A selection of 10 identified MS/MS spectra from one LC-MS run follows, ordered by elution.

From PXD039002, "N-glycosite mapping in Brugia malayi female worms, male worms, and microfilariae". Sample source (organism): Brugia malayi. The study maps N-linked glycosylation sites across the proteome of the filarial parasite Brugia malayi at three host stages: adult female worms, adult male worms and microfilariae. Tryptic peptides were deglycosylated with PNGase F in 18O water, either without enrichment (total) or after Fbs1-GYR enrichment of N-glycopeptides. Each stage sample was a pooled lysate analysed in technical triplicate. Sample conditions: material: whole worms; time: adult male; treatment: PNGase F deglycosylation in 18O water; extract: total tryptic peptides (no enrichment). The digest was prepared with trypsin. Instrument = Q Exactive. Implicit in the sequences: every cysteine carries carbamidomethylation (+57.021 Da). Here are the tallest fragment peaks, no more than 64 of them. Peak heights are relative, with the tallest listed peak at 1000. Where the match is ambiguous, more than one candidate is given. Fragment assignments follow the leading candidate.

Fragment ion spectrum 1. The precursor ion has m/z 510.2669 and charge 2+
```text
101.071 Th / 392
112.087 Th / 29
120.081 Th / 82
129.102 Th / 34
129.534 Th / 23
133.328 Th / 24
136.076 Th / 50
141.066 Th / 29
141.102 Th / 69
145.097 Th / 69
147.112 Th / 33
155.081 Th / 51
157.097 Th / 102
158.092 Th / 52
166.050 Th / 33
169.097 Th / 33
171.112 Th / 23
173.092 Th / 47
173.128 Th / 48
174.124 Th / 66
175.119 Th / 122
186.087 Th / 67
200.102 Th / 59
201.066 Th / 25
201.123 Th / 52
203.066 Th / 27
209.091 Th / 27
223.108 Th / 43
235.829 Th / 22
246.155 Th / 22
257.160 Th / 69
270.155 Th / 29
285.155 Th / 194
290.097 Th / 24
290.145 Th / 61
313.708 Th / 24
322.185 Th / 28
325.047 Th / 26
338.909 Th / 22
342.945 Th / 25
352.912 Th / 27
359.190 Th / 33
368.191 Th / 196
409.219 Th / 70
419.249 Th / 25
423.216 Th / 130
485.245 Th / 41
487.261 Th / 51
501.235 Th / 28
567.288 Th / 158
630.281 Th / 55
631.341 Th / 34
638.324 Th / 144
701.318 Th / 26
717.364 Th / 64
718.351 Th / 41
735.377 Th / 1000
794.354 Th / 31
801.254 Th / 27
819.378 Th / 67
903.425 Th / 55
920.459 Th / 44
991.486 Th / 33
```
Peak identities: y1 +R = 175.119, y2 +F = 322.185, y3 +S = 409.219, y5 +GT = 567.288, y6 +A = 638.324, y7 +P = 735.377, y7^2 = 368.191, y9 +GQ = 920.459, b2 +VG = 157.097, b3 +Q = 285.155, y1-17 = 158.092, y7-18 = 717.364, y7-17 = 718.351, y7-18^2 = 359.190, y8-18^2 = 423.216, y9-17 = 903.425, a2 = 129.102, a3 = 257.160, PA-28 internal = 141.102, PA internal = 169.097, GQ internal = 186.087, Q immonium = 101.071, R-17 immonium = 112.087, F immonium = 120.081
Proposed peptide: VGQPAGTSFR
Chance of being right: 99%

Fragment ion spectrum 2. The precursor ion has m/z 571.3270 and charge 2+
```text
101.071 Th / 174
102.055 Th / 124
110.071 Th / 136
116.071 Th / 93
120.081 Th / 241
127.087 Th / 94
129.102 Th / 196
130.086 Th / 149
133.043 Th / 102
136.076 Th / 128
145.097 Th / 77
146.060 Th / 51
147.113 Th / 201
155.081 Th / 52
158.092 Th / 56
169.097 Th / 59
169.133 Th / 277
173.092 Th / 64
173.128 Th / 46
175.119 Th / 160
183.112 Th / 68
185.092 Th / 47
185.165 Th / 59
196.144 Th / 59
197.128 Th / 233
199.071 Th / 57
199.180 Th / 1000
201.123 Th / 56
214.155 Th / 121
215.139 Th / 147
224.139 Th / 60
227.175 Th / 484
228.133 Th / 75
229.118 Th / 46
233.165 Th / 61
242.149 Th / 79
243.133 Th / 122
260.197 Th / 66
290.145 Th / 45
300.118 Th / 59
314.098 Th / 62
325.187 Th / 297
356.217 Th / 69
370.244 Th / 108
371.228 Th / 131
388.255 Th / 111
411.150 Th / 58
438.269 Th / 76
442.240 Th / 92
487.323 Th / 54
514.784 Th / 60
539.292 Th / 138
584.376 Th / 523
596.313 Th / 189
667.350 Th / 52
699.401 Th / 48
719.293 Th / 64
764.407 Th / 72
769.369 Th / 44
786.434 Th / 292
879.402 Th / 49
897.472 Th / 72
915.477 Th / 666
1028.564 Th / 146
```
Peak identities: y1 +K = 147.113, y2 +L = 260.197, y3 +Q = 388.255, y4 +V = 487.323, y5 +P = 584.376, y6 +D = 699.401, y7 +S = 786.434, y8 +E = 915.477, y9 +L = 1028.564, y9^2 = 514.784, b2 +IL = 227.175, b3 +E = 356.217, y1-18 = 129.102, y1-17 = 130.086, y3-18 = 370.244, y3-17 = 371.228, y8-18 = 897.472, a2 = 199.180, PV-28 internal = 169.133, PV internal = 197.128, QL-28 internal = 214.155, LE-28 internal = 215.139, VQ internal = 228.133, QL internal = 242.149, LE internal = 243.133, SDP internal = 300.118, PVQ internal = 325.187, PVQL internal = 438.269, Q immonium = 101.071, E immonium = 102.055
Proposed peptide: ILESDPVQLK
Chance of being right: 99%

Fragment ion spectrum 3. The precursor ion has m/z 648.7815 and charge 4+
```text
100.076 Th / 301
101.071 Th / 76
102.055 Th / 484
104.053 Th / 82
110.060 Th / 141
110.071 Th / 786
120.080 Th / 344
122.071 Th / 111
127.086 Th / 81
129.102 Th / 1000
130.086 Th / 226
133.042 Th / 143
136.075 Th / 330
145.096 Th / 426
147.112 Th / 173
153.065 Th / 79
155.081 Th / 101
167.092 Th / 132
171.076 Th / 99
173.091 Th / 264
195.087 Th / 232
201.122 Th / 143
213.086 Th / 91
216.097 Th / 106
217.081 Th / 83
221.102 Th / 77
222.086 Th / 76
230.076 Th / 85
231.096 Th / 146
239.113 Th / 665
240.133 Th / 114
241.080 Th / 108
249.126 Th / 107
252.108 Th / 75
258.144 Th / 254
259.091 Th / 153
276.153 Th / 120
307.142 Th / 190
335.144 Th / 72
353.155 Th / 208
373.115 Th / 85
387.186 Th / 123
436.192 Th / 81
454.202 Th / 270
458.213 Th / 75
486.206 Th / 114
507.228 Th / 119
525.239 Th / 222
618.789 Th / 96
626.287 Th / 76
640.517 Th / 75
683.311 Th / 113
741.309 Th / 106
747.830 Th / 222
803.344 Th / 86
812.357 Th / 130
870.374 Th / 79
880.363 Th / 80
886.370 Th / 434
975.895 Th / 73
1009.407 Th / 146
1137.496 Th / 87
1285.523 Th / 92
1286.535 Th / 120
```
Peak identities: y1 +K = 147.112, y2 +E = 276.153, y7 = 880.363, y8 +E = 1009.407, y9 +K = 1137.496, y10^2 +V = 618.789, y11^2 +E = 683.311, y12^2 +E = 747.830, y13^2 +E = 812.357, b2 +TH = 239.113, b3 +N = 353.155, b4 +T = 454.202, b5 +A = 525.239, b6 +T = 626.287, b7 +D = 741.309, y1-18 = 129.102, y1-17 = 130.086, y2-18 = 258.144, y3-18 = 387.186, y13-18^2 = 803.344, b2-18 = 221.102, b3-18 = 335.144, b4-18 = 436.192, b5-18 = 507.228, E immonium = 102.055, M immonium = 104.053, H immonium = 110.071
Proposed peptide: THNTATDNNEEEVKETENMEEK
Chance of being right: 99%

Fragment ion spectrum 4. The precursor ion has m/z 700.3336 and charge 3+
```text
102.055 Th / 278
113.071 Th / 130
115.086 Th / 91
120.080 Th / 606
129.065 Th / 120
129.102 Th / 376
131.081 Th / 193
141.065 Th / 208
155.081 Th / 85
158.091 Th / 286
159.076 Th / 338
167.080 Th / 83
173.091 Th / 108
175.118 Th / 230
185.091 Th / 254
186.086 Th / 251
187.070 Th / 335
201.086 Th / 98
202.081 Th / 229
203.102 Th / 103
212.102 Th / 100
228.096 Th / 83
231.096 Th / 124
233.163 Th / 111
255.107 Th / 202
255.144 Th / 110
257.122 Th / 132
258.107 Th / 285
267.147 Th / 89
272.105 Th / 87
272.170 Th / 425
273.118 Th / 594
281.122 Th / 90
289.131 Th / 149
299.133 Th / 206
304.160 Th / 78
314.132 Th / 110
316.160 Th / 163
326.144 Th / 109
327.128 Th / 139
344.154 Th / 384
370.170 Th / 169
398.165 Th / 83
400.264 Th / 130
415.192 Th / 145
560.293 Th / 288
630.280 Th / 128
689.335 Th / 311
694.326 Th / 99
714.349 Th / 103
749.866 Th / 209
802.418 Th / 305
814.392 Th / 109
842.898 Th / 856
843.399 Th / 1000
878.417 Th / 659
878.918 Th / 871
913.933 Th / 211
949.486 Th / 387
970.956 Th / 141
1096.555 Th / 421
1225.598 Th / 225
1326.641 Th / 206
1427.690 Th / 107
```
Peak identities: y1 +R = 175.118, y2 +P = 272.170, y3 +K = 400.264, y4 +C = 560.293, y5 +E = 689.335, y6 +I = 802.418, y7 +F = 949.486, y8 +F = 1096.555, y9 +E = 1225.598, y10 +T = 1326.641, y11 +T = 1427.690, y11^2 = 714.349, y12^2 +A = 749.866, y13^2 +E = 814.392, y14^2 +G = 842.898, y15^2 +A = 878.417, y16^2 +A = 913.933, y17^2 +N = 970.956, b2 +AS = 159.076, b3 +N = 273.118, b4 +A = 344.154, b5 +A = 415.192, y1-17 = 158.091, y2-17 = 255.144, b2-18 = 141.065, b3-18 = 255.107, b4-18 = 326.144, b4-17 = 327.128, b5-17 = 398.165, a2 = 131.081, a4 = 316.160, parent-18^3 = 694.326, AG internal = 129.065, AT-18 internal = 155.081, AT internal = 173.091, TT-18 internal = 185.091, NA internal = 186.086, GE internal = 187.070, EA internal = 201.086, SN internal = 202.081, TT internal = 203.102, TE internal = 231.096, NAA internal = 257.122, AGE internal = 258.107, CK internal = 289.131, E immonium = 102.055, F immonium = 120.080, y14^2 13C = 843.399, y15^2 13C = 878.918
Proposed peptide: ASNAAGEATTEFFIECKPR
Chance of being right: 99%

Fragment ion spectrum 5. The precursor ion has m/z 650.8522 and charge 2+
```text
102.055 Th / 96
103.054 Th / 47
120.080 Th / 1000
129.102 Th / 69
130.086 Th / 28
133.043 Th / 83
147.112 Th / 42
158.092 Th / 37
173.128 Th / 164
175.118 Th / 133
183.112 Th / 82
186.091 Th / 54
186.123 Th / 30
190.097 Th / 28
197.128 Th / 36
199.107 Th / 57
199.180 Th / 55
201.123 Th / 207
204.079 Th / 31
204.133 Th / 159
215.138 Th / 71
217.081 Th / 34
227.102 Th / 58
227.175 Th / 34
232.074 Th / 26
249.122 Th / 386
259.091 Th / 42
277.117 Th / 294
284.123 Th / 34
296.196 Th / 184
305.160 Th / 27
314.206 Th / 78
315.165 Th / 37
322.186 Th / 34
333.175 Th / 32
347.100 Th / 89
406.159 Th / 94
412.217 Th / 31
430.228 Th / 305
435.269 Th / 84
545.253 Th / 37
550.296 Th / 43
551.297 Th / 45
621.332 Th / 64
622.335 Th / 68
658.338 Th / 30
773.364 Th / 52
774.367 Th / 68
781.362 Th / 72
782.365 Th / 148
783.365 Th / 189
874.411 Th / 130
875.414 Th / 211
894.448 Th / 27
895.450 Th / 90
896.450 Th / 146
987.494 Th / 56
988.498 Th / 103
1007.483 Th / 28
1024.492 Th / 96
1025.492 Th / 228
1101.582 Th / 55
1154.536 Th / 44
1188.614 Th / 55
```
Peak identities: y1 +K = 147.112, y2 +G = 204.133, y3 +E = 333.175, y4 +P = 430.228, y5 +D = 545.253, y6 +L = 658.338, y7 +D = 773.364, y8 +T = 874.411, y9 +L = 987.494, b2 +IS = 201.123, b3 +L = 314.206, y1-18 = 129.102, y1-17 = 130.086, y2-18 = 186.123, y3-18 = 315.165, y4-18 = 412.217, b2-18 = 183.112, b3-18 = 296.196, a2 = 173.128, PEG internal = 284.123, E immonium = 102.055
Proposed peptide: ISLLTDLDPEGK
Chance of being right: 99%

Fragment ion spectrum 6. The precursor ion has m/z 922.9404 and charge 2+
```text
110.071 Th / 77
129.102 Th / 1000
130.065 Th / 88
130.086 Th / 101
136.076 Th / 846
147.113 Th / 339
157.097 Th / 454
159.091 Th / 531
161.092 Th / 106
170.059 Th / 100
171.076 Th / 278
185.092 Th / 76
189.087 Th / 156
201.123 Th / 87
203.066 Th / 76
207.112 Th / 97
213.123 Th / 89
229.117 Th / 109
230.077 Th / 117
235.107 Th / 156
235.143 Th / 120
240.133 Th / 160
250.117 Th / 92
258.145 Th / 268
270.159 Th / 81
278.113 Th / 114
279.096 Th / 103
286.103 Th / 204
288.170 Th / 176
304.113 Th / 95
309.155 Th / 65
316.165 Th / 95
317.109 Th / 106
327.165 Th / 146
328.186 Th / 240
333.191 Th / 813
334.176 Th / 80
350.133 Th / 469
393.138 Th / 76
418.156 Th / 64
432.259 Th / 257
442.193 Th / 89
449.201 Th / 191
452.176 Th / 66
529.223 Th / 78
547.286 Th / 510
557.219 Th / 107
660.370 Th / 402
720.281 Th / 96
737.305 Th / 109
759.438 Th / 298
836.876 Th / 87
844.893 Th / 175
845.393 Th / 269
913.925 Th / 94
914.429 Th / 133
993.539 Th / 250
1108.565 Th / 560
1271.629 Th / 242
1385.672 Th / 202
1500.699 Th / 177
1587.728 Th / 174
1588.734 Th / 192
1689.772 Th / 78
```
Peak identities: y1 +K = 147.113, y2 +W = 333.191, y3 +V = 432.259, y4 +D = 547.286, y5 +I = 660.370, y6 +V = 759.438, y8 +AY = 993.539, y9 +D = 1108.565, y10 +Y = 1271.629, y11 +N = 1385.672, y12 +D = 1500.699, y13 +S = 1587.728, y14^2 +T = 844.893, b2 +GV = 157.097, b3 +T = 258.145, b7 = 737.305, y1-17 = 130.086, y2-17 = 316.165, b3-18 = 240.133, b4-18 = 327.165, b5-18 = 442.193, b6-17 = 557.219, b7-17 = 720.281, a2 = 129.102, parent-18^2 = 913.925, parent-17^2 = 914.429, TS-28 internal = 161.092, TS-18 internal = 171.076, TS internal = 189.087, VT internal = 201.123, SD internal = 203.066, AY-28 internal = 207.112, ID internal = 229.117, DN internal = 230.077, AY internal = 235.107, NY-28 internal = 250.117, NY internal = 278.113, YD internal = 279.096, TSD-18 internal = 286.103, TSD internal = 304.113, SDN internal = 317.109, VID internal = 328.186, AYV internal = 334.176, YDA internal = 350.133, DNY internal = 393.138, TSDN internal = 418.156, DAYV internal = 449.201, Y immonium = 136.076, W immonium = 159.091, y14^2 13C = 845.393, y13 13C = 1588.734
Proposed peptide: GVTSDNYDAYVIDVWK
Chance of being right: 99%

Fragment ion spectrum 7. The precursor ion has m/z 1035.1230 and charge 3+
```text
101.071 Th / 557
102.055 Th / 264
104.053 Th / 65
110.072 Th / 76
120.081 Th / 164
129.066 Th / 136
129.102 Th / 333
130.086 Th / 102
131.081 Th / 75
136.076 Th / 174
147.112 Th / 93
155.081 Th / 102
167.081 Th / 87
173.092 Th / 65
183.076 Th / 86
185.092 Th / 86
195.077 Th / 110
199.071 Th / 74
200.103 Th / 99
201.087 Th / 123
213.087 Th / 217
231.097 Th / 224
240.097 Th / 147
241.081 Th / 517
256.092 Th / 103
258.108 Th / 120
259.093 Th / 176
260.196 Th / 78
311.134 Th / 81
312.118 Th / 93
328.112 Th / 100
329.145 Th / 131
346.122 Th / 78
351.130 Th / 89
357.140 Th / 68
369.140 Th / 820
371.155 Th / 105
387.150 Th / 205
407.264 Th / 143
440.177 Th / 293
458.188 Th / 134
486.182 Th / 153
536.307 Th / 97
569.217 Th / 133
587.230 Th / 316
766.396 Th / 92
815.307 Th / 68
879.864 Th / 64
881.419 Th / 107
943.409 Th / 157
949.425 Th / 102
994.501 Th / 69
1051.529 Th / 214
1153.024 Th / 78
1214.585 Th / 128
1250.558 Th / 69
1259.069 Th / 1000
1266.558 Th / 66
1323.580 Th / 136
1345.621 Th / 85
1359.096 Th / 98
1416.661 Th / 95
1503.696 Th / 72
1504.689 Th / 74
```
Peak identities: y1 +K = 147.112, y2 +L = 260.196, y3 +F = 407.264, y4 +E = 536.307, y6 +TE = 766.396, y7 +D = 881.419, y8 +I = 994.501, y9 +G = 1051.529, y10 +Y = 1214.585, y11 +M = 1345.621, y12 +A = 1416.661, y13 +S = 1503.696, y21^2 = 1153.024, y23^2 +PD = 1259.069, y24^2 +E = 1323.580, y25^2 +A = 1359.096, b2 +EE = 259.093, b3 +Q = 387.150, b4 +A = 458.188, b5 +E = 587.230, b17^2 = 879.864, y1-18 = 129.102, y1-17 = 130.086, y23-17^2 = 1250.558, b2-18 = 241.081, b3-18 = 369.140, b4-18 = 440.177, b5-18 = 569.217, a1 = 102.055, a2 = 231.097, AE-28 internal = 173.092, AE-18 internal = 183.076, PD-28 internal = 185.092, QA internal = 200.103, AE internal = 201.087, PD internal = 213.087, EQ-18 internal = 240.097, EQ internal = 258.108, EQA-18 internal = 311.134, TDE-18 internal = 328.112, EQA internal = 329.145, TDE internal = 346.122, PDGT internal = 371.155, PDGTD internal = 486.182, Q immonium = 101.071, M immonium = 104.053, F immonium = 120.081, Y immonium = 136.076, y13 13C = 1504.689
Proposed peptide: EEQAEPDGTDEAEKASAMYGIDTEEFLK
Chance of being right: 99%

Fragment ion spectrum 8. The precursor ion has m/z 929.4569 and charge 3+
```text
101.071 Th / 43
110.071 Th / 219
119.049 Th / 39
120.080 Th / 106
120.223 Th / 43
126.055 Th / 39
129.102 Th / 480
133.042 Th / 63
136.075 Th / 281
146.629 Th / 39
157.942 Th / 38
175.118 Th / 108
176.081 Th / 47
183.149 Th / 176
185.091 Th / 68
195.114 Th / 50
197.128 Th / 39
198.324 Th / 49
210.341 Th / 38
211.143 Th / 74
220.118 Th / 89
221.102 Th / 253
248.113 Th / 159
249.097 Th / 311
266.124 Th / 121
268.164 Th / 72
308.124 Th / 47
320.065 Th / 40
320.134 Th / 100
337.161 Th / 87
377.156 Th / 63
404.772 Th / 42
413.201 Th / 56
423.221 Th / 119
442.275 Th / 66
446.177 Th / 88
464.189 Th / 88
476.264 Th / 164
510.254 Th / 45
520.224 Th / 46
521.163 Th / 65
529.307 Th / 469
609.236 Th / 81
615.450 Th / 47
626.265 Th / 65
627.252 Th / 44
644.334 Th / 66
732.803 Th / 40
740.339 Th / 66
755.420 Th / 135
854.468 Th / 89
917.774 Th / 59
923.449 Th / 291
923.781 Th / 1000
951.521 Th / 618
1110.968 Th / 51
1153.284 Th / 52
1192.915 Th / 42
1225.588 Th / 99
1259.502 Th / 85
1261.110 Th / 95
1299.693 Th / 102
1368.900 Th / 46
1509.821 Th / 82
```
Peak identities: y1 +R = 175.118, y4 +PVA = 442.275, y5 +S = 529.307, y6 +D = 644.334, y8 +PI = 854.468, y9 +P = 951.521, y9^2 = 476.264, y12 +GYK = 1299.693, y14^2 +PI = 755.420, y23^2 = 1225.588, y24^2 +A = 1261.110, b2 +QH = 266.124, b3 +A = 337.161, b2-18 = 248.113, b2-17 = 249.097, b3-17 = 320.134, b4-17 = 377.156, b5-17 = 464.189, b6-18 = 626.265, b6-17 = 627.252, b7-17 = 740.339, b12-18 = 1259.502, a1 = 101.071, parent-18^3 = 923.449, parent-17^3 = 923.781, PI-28 internal = 183.149, SP internal = 185.091, PP internal = 195.114, PV internal = 197.128, PI internal = 211.143, PIG internal = 268.164, GSY internal = 308.124, SDPI internal = 413.201, PPID internal = 423.221, PPIDS internal = 510.254, H immonium = 110.071, C(cam) immonium = 133.042, Y immonium = 136.075
Proposed peptide: QHAGSYICSASDPIGYKPPIDSPVAR
Chance of being right: 90%

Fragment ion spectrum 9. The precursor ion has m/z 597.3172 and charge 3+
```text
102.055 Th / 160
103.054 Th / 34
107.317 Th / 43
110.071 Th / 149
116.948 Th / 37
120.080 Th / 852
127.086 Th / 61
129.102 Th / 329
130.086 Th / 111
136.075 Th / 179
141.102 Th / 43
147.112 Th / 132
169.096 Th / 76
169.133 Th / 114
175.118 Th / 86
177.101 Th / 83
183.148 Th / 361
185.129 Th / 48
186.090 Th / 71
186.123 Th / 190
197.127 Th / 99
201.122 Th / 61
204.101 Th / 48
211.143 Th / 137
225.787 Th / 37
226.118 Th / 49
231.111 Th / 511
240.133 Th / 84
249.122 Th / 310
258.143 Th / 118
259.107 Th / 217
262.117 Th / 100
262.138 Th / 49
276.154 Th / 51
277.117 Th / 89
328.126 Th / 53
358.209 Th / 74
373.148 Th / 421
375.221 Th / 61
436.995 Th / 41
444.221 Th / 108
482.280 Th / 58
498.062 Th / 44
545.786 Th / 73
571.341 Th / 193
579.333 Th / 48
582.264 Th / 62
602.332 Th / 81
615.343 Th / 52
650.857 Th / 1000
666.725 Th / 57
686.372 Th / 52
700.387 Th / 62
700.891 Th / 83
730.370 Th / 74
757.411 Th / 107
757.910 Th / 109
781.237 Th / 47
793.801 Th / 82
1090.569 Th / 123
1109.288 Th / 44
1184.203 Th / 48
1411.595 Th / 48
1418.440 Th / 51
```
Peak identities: y1 +K = 147.112, y2 +E = 276.154, y3 +V = 375.221, y5 +PV = 571.341, y6 +D = 686.372, y9 +FEK = 1090.569, y9^2 = 545.786, y10^2 +L = 602.332, y11^2 +P = 650.857, y12^2 +V = 700.387, y13^2 +N = 757.411, b2 +EF = 277.117, y1-18 = 129.102, y1-17 = 130.086, y2-18 = 258.143, b2-18 = 259.107, b3-18 = 373.148, a1 = 102.055, a2 = 249.122, VP-28 internal = 169.133, PL-28 internal = 183.148, VP internal = 197.127, PL internal = 211.143, FN internal = 262.117, PLF internal = 358.209, PLFEK internal = 615.343, PLFEKD internal = 730.370, F immonium = 120.080, y12^2 13C = 700.891, y13^2 13C = 757.910
Proposed peptide: EFNVPLFEKDPVVEK
Chance of being right: 99%

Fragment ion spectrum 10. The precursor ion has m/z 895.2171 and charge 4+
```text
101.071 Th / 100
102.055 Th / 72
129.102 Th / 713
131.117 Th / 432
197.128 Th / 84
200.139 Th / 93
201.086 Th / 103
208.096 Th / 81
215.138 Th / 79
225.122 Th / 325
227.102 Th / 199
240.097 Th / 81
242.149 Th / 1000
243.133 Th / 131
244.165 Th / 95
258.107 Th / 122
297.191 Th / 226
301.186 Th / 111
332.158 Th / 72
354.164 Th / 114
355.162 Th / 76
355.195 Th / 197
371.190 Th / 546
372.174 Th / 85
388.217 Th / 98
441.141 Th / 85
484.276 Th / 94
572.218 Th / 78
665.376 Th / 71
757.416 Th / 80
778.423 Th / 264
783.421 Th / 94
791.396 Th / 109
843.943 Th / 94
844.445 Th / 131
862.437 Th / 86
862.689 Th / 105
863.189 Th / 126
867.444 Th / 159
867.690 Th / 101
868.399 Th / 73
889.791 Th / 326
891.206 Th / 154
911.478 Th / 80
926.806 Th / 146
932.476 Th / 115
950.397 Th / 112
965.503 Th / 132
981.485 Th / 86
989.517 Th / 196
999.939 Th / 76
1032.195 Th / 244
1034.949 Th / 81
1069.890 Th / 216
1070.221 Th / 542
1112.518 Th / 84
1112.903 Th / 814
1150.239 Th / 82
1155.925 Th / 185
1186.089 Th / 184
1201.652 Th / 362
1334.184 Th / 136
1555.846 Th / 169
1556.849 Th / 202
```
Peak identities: y2 +PK = 244.165, y3 +G = 301.186, y4 +S = 388.217, y7 +QQL = 757.416, y11 = 1201.652, y12^2 +K = 665.376, y14 +PE = 1555.846, y14^2 = 778.423, y15^2 +M = 843.943, y21^2 = 1186.089, y24^2 +PAK = 1334.184, y24^3 = 889.791, y25^3 +Q = 932.476, y26^3 +V = 965.503, y28^3 +EA = 1032.195, y29^3 +I = 1069.890, y30^3 +E = 1112.903, b2 +IQ = 242.149, b3 +E = 371.190, b4 +I = 484.276, b7 +EAV = 783.421, b8 +Q = 911.478, y1-18 = 129.102, b2-17 = 225.122, b3-17 = 354.164, AK internal = 200.139, EA internal = 201.086, EI-28 internal = 215.138, PE internal = 227.102, QE-18 internal = 240.097, EI internal = 243.133, QE internal = 258.107, PAK internal = 297.191, PSF internal = 332.158, PEK internal = 355.195, EIE internal = 372.174, PSEEE internal = 572.218, Q immonium = 101.071, E immonium = 102.055, y15^2 13C = 844.445, y29^3 13C = 1070.221, y14 13C = 1556.849
Proposed peptide: IQEIEAVQPAKPSEEELMPEKPSFIQQLSGPK
Chance of being right: 90%